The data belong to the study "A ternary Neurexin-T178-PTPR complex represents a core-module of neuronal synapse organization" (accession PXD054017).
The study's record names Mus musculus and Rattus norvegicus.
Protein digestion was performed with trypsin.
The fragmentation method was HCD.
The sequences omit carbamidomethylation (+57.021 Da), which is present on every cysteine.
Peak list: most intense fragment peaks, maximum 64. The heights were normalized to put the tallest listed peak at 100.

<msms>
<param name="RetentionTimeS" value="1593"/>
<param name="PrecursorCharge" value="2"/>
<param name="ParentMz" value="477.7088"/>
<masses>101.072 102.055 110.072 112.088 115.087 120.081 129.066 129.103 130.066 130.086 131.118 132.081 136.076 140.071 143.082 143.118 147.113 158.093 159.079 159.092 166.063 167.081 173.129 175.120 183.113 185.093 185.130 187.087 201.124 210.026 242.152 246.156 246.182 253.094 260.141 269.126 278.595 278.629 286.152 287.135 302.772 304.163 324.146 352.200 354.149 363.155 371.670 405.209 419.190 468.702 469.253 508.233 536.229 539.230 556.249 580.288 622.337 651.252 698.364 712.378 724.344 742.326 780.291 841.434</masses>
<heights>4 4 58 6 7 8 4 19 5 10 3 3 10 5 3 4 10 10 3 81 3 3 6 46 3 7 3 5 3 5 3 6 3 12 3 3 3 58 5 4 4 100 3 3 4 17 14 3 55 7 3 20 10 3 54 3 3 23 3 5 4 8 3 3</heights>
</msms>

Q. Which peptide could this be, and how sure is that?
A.
#1 (-17.03)-QTWHDER	0.98

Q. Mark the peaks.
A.
101.072 → Imm-Q
102.055 → Imm-E
110.072 → Imm-H
112.088 → Imm-R-NH3
158.093 → y1-NH3
159.092 → Imm-W
175.120 → y1
185.093 → a2
253.094 → int(HD)
278.629 → y4 2+
286.152 → y2-H2O
287.135 → y2-NH3
304.163 → y2
324.146 → int(WH)
363.155 → y5-NH3 2+
371.670 → y5 2+
419.190 → y3
468.702 → precursor-H2O 2+
508.233 → a4
536.229 → b4
539.230 → y4-NH3
556.249 → y4
651.252 → b5
742.326 → y5
780.291 → b6